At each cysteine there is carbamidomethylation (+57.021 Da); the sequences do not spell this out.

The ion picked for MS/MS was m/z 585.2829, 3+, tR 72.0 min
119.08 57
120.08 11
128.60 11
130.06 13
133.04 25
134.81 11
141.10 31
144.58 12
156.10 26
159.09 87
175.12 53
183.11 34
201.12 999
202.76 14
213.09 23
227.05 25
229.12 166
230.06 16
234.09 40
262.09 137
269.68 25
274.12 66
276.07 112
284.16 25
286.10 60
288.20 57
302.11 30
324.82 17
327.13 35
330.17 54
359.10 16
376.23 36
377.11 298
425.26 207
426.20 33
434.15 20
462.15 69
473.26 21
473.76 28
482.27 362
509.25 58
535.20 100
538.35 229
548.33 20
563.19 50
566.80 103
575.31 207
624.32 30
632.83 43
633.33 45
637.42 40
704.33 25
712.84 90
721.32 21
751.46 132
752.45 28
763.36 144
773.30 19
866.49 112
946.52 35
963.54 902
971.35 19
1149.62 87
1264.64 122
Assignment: DITCDWPDNVIHIR
Est. probability: 99%
PTMs: only the fixed ones
Elemental formula: C76H116N22O24S
Calculated monoisotopic mass: 1752.8254 Da
Error: +0.9 ppm
Matched intensity: 89%
Bonds covered: 12 of 13
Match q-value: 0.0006
Observed mass: 1752.827 Da
Residues the ladder does not order: D1-I2
Peak assignments: 175.12 = y(1) | 288.20 = y(2) | 425.26 = y(3) | 538.35 = y(4) | 269.68 = y(4)++ | 637.42 = y(5) | 751.46 = y(6) | 376.23 = y(6)++ | 866.49 = y(7) | 963.54 = y(8) | 482.27 = y(8)++ | 1149.62 = y(9) | 575.31 = y(9)++ | 1264.64 = y(10) | 632.83 = y(10)++ | 712.84 = y(11)++ | 763.36 = y(12)++ | 509.25 = y(12)+++ | 229.12 = b(2) | 330.17 = b(3) | 946.52 = y(8)-NH3 | 473.76 = y(8)-NH3++ | 566.80 = y(9)-NH3++ | 704.33 = y(11)-NH3++ | 201.12 = a(2) | 213.09 = int PD | 234.09 = int TC-CO | 262.09 = int TC | 274.12 = int DW-CO | 276.07 = int CD | 302.11 = int DW | 327.13 = int PDN | 359.10 = int TCD-H2O | 377.11 = int TCD | 426.20 = int PDNV | 462.15 = int CDW | 563.19 = int TCDW | 133.04 = imm. C(cam) | 159.09 = imm. W | 633.33 = y(10)++ isotope

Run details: The biological material was derived from Lepeophtheirus salmonis. Cement dissected from adult female lice, SDS-PAGE with colloidal Coomassie, 100 kDa band excised, in-gel reduction, alkylation and trypsin digestion; nanoLC C18 Orbitrap Eclipse with FAIMS, DDA. Recorded for this sample: material: cement (egg string material); time: adult female; extract: SDS-PAGE gel band at 100 kDa. Enzyme: trypsin. Acquired on Orbitrap Eclipse with HCD.